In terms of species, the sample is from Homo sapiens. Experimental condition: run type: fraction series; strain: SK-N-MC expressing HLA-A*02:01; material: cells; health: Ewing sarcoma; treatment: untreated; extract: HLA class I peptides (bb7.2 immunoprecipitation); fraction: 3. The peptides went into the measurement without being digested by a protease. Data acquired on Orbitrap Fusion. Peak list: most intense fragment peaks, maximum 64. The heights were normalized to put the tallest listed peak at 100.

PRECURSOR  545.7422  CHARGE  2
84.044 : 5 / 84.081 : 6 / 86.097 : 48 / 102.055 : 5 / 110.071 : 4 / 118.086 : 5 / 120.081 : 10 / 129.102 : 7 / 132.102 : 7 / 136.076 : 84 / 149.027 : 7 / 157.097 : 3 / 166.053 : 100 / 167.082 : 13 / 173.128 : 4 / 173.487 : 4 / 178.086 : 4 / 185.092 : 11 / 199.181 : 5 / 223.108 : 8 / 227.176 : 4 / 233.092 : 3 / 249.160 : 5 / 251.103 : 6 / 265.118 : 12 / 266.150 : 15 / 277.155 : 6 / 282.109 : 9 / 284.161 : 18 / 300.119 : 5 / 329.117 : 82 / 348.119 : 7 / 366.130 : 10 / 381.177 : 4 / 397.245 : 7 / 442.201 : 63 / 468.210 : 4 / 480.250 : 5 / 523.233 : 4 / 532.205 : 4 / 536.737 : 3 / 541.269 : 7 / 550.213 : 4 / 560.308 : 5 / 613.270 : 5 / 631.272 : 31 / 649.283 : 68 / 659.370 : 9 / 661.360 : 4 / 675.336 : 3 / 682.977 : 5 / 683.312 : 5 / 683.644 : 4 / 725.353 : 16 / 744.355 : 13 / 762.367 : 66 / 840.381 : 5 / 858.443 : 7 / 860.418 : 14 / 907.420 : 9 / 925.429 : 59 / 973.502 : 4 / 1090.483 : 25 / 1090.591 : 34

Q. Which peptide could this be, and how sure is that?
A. YSDPSVLYM[Oxidation] (almost certain)

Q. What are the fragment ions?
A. immonium L/I = 86.10, y1-CH4SO = 102.06, immonium Y = 136.08, internal PS-CO = 157.10, y1 = 166.05, internal PS-H2O = 167.08, internal PS = 185.09, a2 = 223.11, b2-H2O = 233.09, internal LY-CO = 249.16, b2 = 251.10, y2-CH4SO = 265.12, internal PSV-H2O = 266.15, internal LY = 277.16, internal SDP-H2O = 282.11, internal PSV = 284.16, internal SDP = 300.12, y2 = 329.12, b3-H2O = 348.12, b3 = 366.13, internal PSVL = 397.25, y3 = 442.20, b5-H2O = 532.21, p-H2O^2 = 536.74, y4 = 541.27, b5 = 550.21, internal PSVLY = 560.31, b6-H2O = 631.27, b6 = 649.28, y6-CH4SO = 661.36, y6 = 725.35, b7-H2O = 744.36, b7 = 762.37, y7 = 840.38, b8-H2O = 907.42, b8 = 925.43, p = 1090.48